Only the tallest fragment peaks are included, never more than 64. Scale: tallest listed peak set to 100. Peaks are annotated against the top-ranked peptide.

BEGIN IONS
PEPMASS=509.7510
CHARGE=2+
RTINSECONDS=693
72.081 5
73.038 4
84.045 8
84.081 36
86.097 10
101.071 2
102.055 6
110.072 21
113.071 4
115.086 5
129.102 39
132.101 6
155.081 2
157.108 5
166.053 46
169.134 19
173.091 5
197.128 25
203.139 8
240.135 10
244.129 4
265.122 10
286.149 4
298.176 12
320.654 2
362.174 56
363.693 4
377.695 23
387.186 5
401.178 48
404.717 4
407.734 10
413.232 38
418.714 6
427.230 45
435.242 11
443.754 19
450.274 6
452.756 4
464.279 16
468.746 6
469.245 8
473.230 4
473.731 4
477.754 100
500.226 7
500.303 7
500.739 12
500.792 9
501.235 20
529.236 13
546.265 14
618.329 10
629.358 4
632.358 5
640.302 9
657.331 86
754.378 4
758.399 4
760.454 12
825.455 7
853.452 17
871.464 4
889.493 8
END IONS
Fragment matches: 166.05 is y1+ +M[Oxidation], 265.12 is y2+ +V, 362.17 is y3+ +P, 618.33 is y5+ +QK, 286.15 is b2+ +RE, 401.18 is b3+ +D, 529.24 is b4+ +Q, 657.33 is b5+ +K, 754.38 is b6+ +P, 377.70 is b6++, 853.45 is b7+ +V, 427.23 is b7++, 298.18 is y3-CH4SO+, 640.30 is b5-NH3+, 320.65 is b5-NH3++, 418.71 is b7-NH3++, 825.46 is a7+, 477.75 is p-CH4SO++, 501.24 is p-NH3++, 169.13 is internal PV-CO, 197.13 is internal PV, 72.08 is immonium V, 84.05 is immonium E-H2O, 84.08 is immonium K-NH3, 101.07 is immonium Q, 102.06 is immonium E
Proposed peptide: REDQKPVM[Oxidation]
Conf.: 0.99
PTMs: oxidation on M8
Precursor error: -3.8 ppm
Explained intensity: 64%
Cleavages seen: 6 of 7
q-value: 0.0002
Protein's organism: Homo sapiens

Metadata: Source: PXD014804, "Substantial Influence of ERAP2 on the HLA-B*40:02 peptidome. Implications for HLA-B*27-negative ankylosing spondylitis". Sample organism: Homo sapiens. The study asks how the aminopeptidase ERAP2 shapes the peptide repertoire presented by HLA-B*40:02, an MHC class I allele linked to ankylosing spondylitis. HLA-B*40:02-bound peptides from wild-type and CRISPR ERAP2-knockout C1R-B*40:02 transfectant cells were compared by label-free quantitative LC-MS/MS, with three independent preparations per cell line. Sample details: strain: HMy2.C1R transfected with HLA-B*40:02; material: B lymphoblastoid cells; extract: HLA class I-bound peptides (W6/32 immunoaffinity, acid elution). No digest: the peptides were measured without adding a protease. Mass spectrometer: Q Exactive. Fragmentation method: HCD.